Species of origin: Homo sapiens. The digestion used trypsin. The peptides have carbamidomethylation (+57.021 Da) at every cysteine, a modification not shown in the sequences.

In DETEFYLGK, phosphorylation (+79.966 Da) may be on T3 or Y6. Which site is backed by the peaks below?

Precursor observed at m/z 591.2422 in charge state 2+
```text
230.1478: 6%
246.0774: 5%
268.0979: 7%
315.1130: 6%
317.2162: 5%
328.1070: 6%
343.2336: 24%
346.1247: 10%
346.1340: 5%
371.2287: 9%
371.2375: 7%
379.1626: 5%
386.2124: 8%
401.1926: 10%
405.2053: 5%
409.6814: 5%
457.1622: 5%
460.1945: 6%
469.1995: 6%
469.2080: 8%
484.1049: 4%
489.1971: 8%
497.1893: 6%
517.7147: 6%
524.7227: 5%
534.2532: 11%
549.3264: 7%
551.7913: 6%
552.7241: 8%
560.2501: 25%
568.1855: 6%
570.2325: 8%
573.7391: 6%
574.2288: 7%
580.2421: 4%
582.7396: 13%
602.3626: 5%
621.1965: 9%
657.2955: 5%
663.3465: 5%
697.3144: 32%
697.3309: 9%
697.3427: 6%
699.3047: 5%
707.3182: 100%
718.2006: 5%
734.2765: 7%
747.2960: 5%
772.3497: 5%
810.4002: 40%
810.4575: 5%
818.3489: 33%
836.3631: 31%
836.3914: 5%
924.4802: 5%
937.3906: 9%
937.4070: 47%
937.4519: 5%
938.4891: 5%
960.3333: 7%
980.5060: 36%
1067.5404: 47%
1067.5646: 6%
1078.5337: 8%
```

The peptide is DETEFY(+79.97)LGK; the site is Y6. Y6, not T3, is consistent with y(4) at 560.2501, y(5) at 707.3182 and y(6) at 836.3631.

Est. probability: 99%
Fragment matches:
317.22 → y(3)
560.25 → y(4)
707.32 → y(5)
836.36 → y(6)
937.41 → y(7)
469.21 → y(7)^2
346.12 → b(3)
818.35 → y(6)-H2O
409.68 → y(6)-H2O^2
524.72 → y(8)-H2O^2
457.16 → b(4)-H2O
960.33 → b(7)-H2O
621.20 → TEFY(+79.97) internal
Likely also present: ISGLIYEETR, 2+, precursor 590.81. Ions: b(4) 371.23, y(4) 534.25, y(5) 697.31, y(6) 810.40, y(8) 980.51, y(9) 1067.54